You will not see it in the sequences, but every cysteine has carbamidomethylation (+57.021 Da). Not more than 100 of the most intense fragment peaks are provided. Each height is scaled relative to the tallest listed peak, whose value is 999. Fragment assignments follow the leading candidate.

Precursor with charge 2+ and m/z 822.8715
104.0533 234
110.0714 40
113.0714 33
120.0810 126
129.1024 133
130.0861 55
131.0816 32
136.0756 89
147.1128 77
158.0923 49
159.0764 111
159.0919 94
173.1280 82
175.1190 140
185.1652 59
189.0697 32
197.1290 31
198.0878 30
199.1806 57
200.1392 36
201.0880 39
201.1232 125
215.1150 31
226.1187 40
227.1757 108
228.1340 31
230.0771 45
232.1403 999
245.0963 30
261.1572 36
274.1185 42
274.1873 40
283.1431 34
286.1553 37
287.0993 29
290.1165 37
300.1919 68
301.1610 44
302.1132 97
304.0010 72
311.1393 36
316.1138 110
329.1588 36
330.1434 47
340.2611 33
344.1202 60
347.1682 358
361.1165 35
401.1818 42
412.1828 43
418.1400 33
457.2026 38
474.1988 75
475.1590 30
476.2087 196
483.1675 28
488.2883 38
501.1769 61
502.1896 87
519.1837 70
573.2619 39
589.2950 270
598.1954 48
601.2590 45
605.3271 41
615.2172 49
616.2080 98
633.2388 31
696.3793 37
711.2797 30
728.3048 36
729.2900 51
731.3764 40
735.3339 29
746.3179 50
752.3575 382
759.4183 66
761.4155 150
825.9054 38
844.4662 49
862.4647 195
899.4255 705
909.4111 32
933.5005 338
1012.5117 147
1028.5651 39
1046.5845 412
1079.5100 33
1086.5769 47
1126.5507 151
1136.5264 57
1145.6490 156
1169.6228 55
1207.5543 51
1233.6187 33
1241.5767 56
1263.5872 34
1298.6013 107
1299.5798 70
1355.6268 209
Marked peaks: 232.1403 [y_2], 899.4255 [y_7], 752.3575 [y_6], 347.1682 [y_3], 589.2950 [y_5], 104.0533 [imm M], 1355.6268 [y_12], 476.2087 [y_4], 1126.5507 [y_9], 1012.5117 [y_8], 175.1190 [y_1], 120.0810 [imm F], 159.0764 [b_2], 1298.6013 [y_11], 616.2080 [b_7-NH3], 136.0756 [imm Y], 519.1837 [b_6], 501.1769 [b_6-H2O], 344.1202 [GGDN internal], 1241.5767 [y_10], 729.2900 [b_8-NH3], 746.3179 [b_8], 615.2172 [b_7-H2O], 158.0923 [y_1-NH3], 330.1434 [y_3-NH3], 230.0771 [DN internal], 290.1165 [b_3], 728.3048 [b_8-H2O], 200.1392 [NI-CO internal], 329.1588 [y_3-H2O], 261.1572 [IF internal], 311.1393 [FY internal], 361.1165 [MGGD internal], 283.1431 [FY-CO internal], 131.0816 [a_2], 189.0697 [GM internal], 215.1150 [y_2-NH3], 228.1340 [NI internal], 287.0993 [GDN internal], 735.3339 [y_6-NH3]
Putative IDs:
- TGMGGDNIFYLEN[Deamidated]GR: 0.99
Modifications: deamidation on N13; Elemental formula: C70H105N19O25S; Calculated mass: 1643.7250 Da; Explained intensity: 56%; Bond coverage: 13 of 14; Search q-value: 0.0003; Precursor neutral mass: 1643.728 Da

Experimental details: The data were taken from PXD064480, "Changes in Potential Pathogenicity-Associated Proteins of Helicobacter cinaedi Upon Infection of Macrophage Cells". The sample analysed here came from Helicobacter cinaedi CCUG 18818 = ATCC BAA-847. Conditions of this sample: strain: ATCC BAA-847. Cleavage enzyme: trypsin. Spectrometer: Q Exactive HF.